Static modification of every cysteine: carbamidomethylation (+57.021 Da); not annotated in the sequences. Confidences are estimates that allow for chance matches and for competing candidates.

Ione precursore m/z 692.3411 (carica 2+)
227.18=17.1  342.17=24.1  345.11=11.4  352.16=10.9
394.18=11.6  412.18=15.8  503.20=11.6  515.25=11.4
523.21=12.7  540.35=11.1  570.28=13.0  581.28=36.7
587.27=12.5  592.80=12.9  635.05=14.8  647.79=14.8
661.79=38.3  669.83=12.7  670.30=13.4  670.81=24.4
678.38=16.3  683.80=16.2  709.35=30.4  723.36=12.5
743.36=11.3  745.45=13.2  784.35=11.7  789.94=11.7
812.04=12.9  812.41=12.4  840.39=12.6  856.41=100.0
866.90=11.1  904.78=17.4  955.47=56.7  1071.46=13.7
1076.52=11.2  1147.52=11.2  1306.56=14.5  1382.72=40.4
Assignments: 342.17 = b3, 412.18 = b4-NH3, 581.28 = y4, 709.35 = y5, 856.41 = y6, 955.47 = y7
Candidate peptides: {"LNNSVFQWYGR": "99%"}
Molecular formula: C64H90N18O17; Precursor mass error: -4.0 ppm; Matched intensity: 34%; Precursor neutral mass: 1382.668 Da

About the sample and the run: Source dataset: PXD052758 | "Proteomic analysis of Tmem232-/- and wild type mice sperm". The sample material stems from Mus musculus. Sample conditions: material: sperm from caudal epididymis; time: 8 weeks old; multiplexed genotypes: Tmem232 knockout and wild type. Digested with trypsin. Spectra from timsTOF Pro. The peak lists were processed by MaxQuant, which moves fragments of known charge to their 1+ m/z.